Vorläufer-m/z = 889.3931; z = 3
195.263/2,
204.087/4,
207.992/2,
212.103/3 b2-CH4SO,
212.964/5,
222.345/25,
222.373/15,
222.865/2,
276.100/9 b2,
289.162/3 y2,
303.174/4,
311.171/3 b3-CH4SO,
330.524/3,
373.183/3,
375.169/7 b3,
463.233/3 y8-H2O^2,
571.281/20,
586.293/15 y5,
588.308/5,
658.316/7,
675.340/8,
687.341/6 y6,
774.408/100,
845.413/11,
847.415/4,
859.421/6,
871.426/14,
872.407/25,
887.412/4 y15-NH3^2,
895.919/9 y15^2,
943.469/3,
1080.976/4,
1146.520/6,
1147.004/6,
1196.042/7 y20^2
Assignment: M[+15.9949]QVDQEEPHVEEQQQQTPAENR
Reliability: fairly high
Not ruled out: none
Modified residues: oxidation on M1
Molecular formula: C107H168N34O44S
Matched intensity: 19%
Taxon: Bos taurus
Precursor neutral mass: 2665.157 Da
Stretches of unproven order: M1-Q2, D4-E7, P8-Q16, P18-E20, N21-R22

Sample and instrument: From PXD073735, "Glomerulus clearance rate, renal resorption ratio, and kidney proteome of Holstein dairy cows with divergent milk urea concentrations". Species sampled: Bos taurus. Conditions of this sample: strain: German Holstein; material: kidney cortex and medulla; medium: total mixed ration, 15% crude protein. Protease used: trypsin. MS/MS acquired on Q Exactive HF.